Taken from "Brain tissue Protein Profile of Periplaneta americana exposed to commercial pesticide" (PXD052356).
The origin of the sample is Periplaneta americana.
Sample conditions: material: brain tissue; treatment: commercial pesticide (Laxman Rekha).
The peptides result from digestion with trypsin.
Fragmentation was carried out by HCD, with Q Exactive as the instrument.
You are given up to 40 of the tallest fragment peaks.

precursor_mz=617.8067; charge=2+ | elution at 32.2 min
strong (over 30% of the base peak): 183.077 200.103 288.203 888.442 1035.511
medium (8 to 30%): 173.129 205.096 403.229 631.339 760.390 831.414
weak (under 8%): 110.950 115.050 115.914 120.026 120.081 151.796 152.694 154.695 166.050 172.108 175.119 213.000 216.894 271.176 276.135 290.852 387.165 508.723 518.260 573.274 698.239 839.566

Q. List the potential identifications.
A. AQFGAELN(+0.98)DLR - confident

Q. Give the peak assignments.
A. {"immonium F": 120.081, "a2": 172.108, "y1": 175.119, "b2-NH3": 183.077, "b2": 200.103, "internal-FG": 205.096, "y2-NH3": 271.176, "internal-QF": 276.135, "y2": 288.203, "b4-NH3": 387.165, "y3": 403.229, "y4": 518.260, "y5": 631.339, "y6": 760.390, "y7": 831.414, "y8": 888.442, "y9": 1035.511}

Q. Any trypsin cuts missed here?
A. No site was missed.

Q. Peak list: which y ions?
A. y1, y2, y3, y4, y5, y6, y7, y8 and y9.